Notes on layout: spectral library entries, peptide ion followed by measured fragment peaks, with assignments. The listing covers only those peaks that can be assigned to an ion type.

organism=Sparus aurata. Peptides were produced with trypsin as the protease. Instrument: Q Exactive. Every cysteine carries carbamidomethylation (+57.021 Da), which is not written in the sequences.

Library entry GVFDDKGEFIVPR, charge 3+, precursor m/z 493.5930
120.081 / 55% <F immonium>
129.102 / 100% <a_2>
157.097 / 7% <b_2>
175.118 / 9% <y_1>
235.107 / 4% <int. FD-28>
244.128 / 8% <int. DK>
255.144 / 10% <y_2-17>
263.103 / 7% <int. FD>
272.171 / 23% <y_2>
354.213 / 3% <y_3-17>
371.239 / 14% <y_3>
473.277 / 4% <y_8(2+)>
484.322 / 16% <y_4>
530.792 / 3% <y_9(2+)>
588.305 / 4% <y_10(2+)>
631.390 / 22% <y_5>
661.837 / 6% <y_11(2+)>
760.431 / 7% <y_6>
799.443 / 3% <y_7-18>
817.454 / 50% <y_7>
945.541 / 5% <y_8>
Match probability: 99%